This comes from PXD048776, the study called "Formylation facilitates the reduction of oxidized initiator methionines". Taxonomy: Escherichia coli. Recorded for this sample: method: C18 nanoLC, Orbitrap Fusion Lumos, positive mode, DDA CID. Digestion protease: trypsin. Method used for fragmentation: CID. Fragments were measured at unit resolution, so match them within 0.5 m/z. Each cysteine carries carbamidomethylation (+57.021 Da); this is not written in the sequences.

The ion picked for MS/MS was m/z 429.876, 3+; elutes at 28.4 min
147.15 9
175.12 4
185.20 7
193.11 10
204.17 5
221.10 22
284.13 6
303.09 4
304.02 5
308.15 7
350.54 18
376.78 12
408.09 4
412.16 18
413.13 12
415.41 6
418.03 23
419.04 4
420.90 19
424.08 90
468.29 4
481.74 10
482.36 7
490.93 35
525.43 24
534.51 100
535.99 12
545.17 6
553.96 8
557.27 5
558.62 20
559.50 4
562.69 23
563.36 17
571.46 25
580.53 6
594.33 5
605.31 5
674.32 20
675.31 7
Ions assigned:
y(1)+: 147.15
y(4)+: 468.29
y(5)+: 605.31
y(6)++: 376.78
y(8)++: 490.93
y(9)++: 534.51
b(2)+: 221.10
b(3)+: 308.15
b(9)++: 535.99
b(10)++: 571.46
y(9)-H2O++: 525.43
y(10)-H2O++: 553.96
a(2)+: 193.11
parent-H2O+++: 424.08
Candidate sequences: {"M[Dioxidation]GSEVFHHLAK": "high"}
PTMs: dioxidation on M1
Formula: C56H86N16O17S
Backbone bonds with an ion: 7 of 10
From protein: Enolase (eno, P0A6Q1)
Protein positions: 185-195
Protein's organism: Escherichia coli
Observed mass: 1286.606 Da